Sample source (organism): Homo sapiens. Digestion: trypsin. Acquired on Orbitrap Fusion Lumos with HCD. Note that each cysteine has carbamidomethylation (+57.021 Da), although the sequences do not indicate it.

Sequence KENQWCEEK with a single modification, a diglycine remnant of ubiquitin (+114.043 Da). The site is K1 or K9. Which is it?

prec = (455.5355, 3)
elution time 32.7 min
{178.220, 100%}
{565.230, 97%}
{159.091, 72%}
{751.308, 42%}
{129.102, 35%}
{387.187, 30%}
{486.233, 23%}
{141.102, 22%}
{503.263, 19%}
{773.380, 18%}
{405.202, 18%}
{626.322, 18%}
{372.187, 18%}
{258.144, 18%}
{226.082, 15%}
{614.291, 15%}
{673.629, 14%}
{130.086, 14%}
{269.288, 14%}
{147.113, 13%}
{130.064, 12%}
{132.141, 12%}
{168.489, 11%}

A modification at K1 accounts for b_3 at 486.233, y_4 at 565.230 and y_5 at 751.308, whereas one at K9 does not. Site = K1; peptide = K(+114.04)ENQWCEEK.

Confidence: confident, 99%
Fragment matches:
y_1 147.113
y_3 405.202
y_4 565.230
y_5 751.308
b_2 372.187
b_3 486.233
b_4 614.291
y_1-H2O 129.102
y_1-NH3 130.086
y_2-H2O 258.144
y_3-H2O 387.187
imm(W) 159.091